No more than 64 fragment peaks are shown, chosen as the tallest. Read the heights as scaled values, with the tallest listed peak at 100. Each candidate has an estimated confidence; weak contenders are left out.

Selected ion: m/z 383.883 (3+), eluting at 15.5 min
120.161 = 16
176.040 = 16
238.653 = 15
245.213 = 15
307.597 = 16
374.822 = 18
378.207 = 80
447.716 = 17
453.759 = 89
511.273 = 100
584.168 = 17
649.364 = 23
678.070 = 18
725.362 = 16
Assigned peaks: 649.36 is y5; 453.76 is y7 2+; 511.27 is y8 2+; 378.21 is parent-NH3 3+
Peptide call: KDTRPLTYR (prob. 0.90)
Mods: none | Calculated mass: 1148.6302 Da | Explained intensity: 64% | Organism: Nitrososphaera viennensis | Precursor neutral mass: 1148.627 Da

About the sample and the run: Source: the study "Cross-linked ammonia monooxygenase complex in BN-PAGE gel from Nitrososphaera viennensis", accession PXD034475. Taxonomy: Nitrososphaera viennensis EN76. Sample conditions: strain: EN76; material: membrane protein complex (ammonia monooxygenase band); treatment: DSSO cross-linking; medium: freshwater medium with ammonium chloride and pyruvate, continuous culture; extract: DDM membrane extract, BN-PAGE band 7. The proteins underwent trypsin digestion. Tandem mass spectra were obtained on Q Exactive HF by means of HCD fragmentation.